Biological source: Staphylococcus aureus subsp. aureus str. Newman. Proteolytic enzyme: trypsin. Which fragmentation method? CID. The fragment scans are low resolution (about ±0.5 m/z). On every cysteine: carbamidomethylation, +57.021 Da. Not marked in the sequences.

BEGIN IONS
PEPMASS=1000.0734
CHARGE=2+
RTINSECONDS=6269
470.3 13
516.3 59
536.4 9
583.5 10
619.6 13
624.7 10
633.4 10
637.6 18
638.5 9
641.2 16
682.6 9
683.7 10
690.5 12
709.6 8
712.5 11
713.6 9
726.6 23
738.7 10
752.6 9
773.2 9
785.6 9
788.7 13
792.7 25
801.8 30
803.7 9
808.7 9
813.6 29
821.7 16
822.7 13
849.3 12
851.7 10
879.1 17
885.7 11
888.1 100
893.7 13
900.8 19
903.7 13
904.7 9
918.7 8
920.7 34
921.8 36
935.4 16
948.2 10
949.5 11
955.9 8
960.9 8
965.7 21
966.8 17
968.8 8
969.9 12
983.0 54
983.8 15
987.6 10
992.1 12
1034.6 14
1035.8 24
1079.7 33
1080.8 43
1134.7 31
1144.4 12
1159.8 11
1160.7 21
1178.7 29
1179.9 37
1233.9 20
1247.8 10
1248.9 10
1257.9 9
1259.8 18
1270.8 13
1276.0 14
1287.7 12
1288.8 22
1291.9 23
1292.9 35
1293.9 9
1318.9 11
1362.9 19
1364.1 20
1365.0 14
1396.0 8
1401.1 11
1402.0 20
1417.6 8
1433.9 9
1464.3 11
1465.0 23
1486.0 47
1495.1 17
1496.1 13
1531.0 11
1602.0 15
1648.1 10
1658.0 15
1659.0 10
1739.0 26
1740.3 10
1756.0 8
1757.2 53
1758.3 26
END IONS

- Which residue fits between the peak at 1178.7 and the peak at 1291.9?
  Here the gap is 113.2, a match for leucine or isoleucine (L/I) with its residue mass of 113.1.

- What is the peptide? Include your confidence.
  ITALHTALVNGGVFVYVPK
Conf.: 99%
Alternative assignments: n/a

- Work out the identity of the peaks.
  536.4 b5
619.6 b6-H2O
637.6 b6
638.5 b6 iso1
690.5 b7-H2O
752.6 y6
803.7 b8-H2O
821.7 b8
851.7 y7
920.7 b9
965.7 y9
1034.6 b10
1079.7 y10
1178.7 y11
1247.8 b13
1291.9 y12
1362.9 y13
1364.1 y13 iso1
1739.0 b17-NH3
1756.0 b17

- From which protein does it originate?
  FeS assembly protein SufD (sufD, A0A0H3KFA1), residues 144 to 162.

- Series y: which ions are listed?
  y6, y7, y9, y10, y11, y12 and y13.